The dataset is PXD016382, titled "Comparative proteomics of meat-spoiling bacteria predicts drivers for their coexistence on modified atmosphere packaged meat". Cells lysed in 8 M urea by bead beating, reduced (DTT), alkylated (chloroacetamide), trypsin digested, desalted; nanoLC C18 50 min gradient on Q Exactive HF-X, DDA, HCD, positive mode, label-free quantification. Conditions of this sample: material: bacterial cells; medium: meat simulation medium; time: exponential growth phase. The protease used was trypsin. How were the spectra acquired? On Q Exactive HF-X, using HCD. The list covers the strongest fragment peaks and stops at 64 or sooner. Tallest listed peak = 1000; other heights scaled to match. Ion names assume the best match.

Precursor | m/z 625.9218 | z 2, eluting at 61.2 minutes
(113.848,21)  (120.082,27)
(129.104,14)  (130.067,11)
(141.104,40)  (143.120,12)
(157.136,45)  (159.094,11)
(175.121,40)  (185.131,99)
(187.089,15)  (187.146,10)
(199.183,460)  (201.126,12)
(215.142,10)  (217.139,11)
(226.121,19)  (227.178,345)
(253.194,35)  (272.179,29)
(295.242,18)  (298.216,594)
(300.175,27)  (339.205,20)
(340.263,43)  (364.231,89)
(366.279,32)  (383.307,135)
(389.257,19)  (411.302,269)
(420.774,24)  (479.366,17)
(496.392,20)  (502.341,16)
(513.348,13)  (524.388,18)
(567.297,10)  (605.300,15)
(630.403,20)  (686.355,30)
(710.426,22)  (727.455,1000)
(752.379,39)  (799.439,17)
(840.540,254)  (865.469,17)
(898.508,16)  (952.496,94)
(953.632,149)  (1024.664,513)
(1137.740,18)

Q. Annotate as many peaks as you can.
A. 175.12 (y1), 389.26 (y3), 502.34 (y4), 630.40 (y5), 727.46 (y6), 364.23 (y6(2+)), 840.54 (y7), 420.77 (y7(2+)), 953.63 (y8), 1024.66 (y9), 1137.74 (y10), 227.18 (b2), 298.22 (b3), 411.30 (b4), 524.39 (b5), 710.43 (y6-NH3), 199.18 (a2), 383.31 (a4), 496.39 (a5), 157.14 (int IA-CO), 185.13 (int IA), 187.15 (int IT-CO), 215.14 (int IT), 226.12 (int PQ), 339.21 (int LPQ)

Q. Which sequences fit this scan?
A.
- IIALLPQITIR	0.99

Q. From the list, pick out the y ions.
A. y1, y3, y4, y5, y6, y7, y8, y9 and y10.

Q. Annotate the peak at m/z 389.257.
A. What appears at m/z 389.257 is y3, namely the last 3 residues (TIR), charge 1+.